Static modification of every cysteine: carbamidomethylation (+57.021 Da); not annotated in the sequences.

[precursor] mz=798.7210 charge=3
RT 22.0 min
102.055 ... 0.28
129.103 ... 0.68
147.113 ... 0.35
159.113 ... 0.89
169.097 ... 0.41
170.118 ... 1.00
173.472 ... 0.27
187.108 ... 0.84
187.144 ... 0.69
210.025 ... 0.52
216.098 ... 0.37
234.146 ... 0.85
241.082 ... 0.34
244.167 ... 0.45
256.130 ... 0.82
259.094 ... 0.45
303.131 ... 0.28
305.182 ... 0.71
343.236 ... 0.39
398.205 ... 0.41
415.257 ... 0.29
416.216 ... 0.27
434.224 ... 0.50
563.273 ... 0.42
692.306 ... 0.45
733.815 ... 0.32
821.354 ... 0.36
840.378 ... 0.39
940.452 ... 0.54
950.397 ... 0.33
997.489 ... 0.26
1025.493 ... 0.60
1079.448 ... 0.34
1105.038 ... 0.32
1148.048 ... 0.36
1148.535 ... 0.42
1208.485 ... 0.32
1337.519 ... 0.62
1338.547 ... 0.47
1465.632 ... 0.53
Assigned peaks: 147.113 (y(1) +K) | 234.146 (y(2) +S) | 305.182 (y(3) +A) | 434.224 (y(4) +E) | 563.273 (y(5) +E) | 692.306 (y(6) +E) | 821.354 (y(7) +E) | 950.397 (y(8) +E) | 1079.448 (y(9) +E) | 1208.485 (y(10) +E) | 1337.519 (y(11) +E) | 1465.632 (y(12) +K) | 840.378 (y(13)^2+ +K(+86.04)) | 940.452 (y(15)^2+ +SL) | 1025.493 (y(17)^2+ +GL) | 1148.048 (y(20)^2+ +SSA) | 187.108 (b(2) +VS) | 129.103 (y(1)-H2O) | 416.216 (y(4)-H2O) | 169.097 (b(2)-H2O) | 256.130 (b(3)-H2O) | 159.113 (a(2)) | 216.098 (internal-SAG) | 241.082 (internal-EE-H2O) | 259.094 (internal-EE) | 303.131 (internal-SSAG) | 343.236 (internal-K(+86.04)K) | 415.257 (internal-SLK(+86.04)) | 102.055 (imm. E)
Call: VSSAGLSLK(+86.04)KEEEEEEEEASK 60%; else VSSAGLSLKK(+86.04)EEEEEEEEASK 30%
The doubt is over which residue is modified.
Protein: Alpha-internexin (Ina, P46660); Residues: 439-459; Taxon: Mus musculus; Observed mass: 2393.141 Da

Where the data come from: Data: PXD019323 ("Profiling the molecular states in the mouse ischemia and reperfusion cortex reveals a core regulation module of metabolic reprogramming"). Sample origin: Mus musculus. For digestion, trypsin was used. Instrument: Q Exactive Plus; fragmentation: HCD.